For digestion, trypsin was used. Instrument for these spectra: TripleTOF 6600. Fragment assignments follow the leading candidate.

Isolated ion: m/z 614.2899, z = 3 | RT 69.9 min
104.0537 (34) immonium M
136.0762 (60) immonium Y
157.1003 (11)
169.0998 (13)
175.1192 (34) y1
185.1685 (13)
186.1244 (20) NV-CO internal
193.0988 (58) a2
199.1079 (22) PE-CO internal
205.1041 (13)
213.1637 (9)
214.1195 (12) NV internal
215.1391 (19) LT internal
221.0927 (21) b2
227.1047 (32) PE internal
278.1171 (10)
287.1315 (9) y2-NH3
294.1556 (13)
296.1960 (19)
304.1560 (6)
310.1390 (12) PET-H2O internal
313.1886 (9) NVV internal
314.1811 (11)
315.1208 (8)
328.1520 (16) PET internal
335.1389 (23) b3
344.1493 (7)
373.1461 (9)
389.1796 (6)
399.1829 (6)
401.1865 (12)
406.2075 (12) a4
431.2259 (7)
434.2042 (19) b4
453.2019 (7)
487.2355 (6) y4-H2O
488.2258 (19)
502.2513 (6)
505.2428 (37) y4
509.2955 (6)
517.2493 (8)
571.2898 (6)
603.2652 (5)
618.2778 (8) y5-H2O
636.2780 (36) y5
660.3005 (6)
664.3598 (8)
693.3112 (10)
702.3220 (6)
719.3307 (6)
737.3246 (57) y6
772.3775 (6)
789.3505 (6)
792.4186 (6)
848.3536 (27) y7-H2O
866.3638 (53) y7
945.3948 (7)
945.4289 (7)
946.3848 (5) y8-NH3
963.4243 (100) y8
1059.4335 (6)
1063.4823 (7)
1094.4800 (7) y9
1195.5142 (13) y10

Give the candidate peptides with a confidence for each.
GYNVVLTMPETMSNER, 99%

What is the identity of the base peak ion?
The peak at m/z 963.4243 is the ion y8, which here means the last 8 residues (PETMSNER), charge 1+.

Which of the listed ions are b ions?
b2, b3 and b4.

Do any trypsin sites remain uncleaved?
No site was missed.